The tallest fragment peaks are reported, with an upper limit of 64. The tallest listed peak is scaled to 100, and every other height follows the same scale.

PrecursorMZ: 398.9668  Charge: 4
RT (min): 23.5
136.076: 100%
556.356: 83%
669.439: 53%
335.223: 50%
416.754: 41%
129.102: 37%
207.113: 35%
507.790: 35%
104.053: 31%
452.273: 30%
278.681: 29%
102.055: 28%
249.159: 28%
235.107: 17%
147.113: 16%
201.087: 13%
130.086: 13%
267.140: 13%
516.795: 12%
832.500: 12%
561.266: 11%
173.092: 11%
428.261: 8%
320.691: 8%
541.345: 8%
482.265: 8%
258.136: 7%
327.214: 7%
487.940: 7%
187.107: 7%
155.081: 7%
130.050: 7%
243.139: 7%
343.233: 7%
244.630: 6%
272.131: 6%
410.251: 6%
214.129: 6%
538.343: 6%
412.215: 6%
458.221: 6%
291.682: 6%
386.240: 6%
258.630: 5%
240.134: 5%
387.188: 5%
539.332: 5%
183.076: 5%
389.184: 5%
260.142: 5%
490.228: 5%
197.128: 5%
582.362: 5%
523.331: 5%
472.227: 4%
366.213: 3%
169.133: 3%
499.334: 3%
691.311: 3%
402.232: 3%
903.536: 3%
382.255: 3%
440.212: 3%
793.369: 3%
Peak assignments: immonium E at 102.055, immonium M at 104.053, y_1-H2O at 129.102, y_1-NH3 at 130.086, immonium Y at 136.076, y_1 at 147.113, internal TA-H2O at 155.081, internal PV-CO at 169.133, internal TA at 173.092, internal AE-H2O at 183.076, internal PV at 197.128, internal AE at 201.087, internal AY-CO at 207.113, internal GR at 214.129, internal AY at 235.107, b_2 at 260.142, b_5-H2O^2+ at 272.131, y_5^2+ at 278.681, internal IGR at 327.214, y_6^2+ at 335.223, y_3 at 343.233, b_3 at 389.184, internal GRPV at 410.251, y_7^2+ at 416.754, y_8^2+ at 452.273, y_13^3+ at 487.940, b_4 at 490.228, y_4 at 499.334, y_9-H2O^2+ at 507.790, y_9^2+ at 516.795, y_5-NH3 at 539.332, y_5 at 556.356, b_5 at 561.266, y_6 at 669.439, y_7 at 832.500, y_8 at 903.536
Suggested sequence: MKETAEAYIGRPVK (prob. 0.99)
PTMs: none
Elemental formula: C70H117N19O21S
Theoretical neutral mass: 1591.8392 Da
Precursor error: -0.7 ppm
Explained intensity: 80%
Bonds covered: 12 of 13
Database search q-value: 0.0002
Taxon: Toxoplasma gondii
Measured neutral mass: 1591.838 Da

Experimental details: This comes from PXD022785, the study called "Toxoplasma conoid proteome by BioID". This one is from Toxoplasma gondii RH. Conditions of this sample: strain: RH Δku80 TATi; material: tachyzoites; treatment: biotin; dose: 150 µM; time: 24 h; medium: ED1 medium in human foreskin fibroblasts; extract: streptavidin pulldown. Enzyme: trypsin. Measured on Q Exactive.